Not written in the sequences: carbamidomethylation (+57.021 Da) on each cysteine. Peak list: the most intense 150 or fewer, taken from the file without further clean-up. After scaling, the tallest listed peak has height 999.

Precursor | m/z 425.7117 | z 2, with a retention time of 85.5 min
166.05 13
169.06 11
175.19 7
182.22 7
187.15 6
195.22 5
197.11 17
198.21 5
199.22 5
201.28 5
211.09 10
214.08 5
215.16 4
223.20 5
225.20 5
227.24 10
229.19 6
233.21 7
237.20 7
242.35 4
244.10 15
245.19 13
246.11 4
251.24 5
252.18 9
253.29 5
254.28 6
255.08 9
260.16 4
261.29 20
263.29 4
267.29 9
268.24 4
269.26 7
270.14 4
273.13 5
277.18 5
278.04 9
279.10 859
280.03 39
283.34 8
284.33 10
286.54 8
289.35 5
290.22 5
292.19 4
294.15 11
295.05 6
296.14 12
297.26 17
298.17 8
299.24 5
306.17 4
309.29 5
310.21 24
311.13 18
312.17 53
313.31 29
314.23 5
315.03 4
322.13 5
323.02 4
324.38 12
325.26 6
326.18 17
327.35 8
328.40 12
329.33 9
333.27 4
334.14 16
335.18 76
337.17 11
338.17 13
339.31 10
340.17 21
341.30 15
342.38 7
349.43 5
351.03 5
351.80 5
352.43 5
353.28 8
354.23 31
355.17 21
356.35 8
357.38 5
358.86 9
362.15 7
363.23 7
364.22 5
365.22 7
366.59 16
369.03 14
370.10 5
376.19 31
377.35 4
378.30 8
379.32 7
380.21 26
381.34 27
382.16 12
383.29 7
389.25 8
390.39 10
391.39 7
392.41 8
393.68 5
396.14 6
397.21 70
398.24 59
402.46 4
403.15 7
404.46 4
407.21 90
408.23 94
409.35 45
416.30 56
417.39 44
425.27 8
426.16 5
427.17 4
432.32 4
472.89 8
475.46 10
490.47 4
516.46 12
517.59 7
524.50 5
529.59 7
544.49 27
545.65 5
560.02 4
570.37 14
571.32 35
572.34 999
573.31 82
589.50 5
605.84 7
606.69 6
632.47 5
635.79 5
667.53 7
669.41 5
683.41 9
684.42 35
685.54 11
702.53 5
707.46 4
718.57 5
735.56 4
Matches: {"PFMPVPY": "possible"}
Precursor neutral mass: 849.409 Da
What each peak is: 279.10 y2, 376.19 b3, 377.35 b3 iso1, 572.34 b5, 573.31 b5 iso1

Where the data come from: Biological source: Myxococcus xanthus DK 1622. Sample conditions: strain: DK1622; material: colony cells from interaction zone; medium: CTT agar (1.5%); pairing: wild type with wild type (non-boundary); genotype: wild type. Proteins were cut into peptides with trypsin. Spectra were acquired by CID fragmentation; the instrument was LTQ Orbitrap Velos. Fragments were measured at unit resolution, so match them within 0.5 m/z.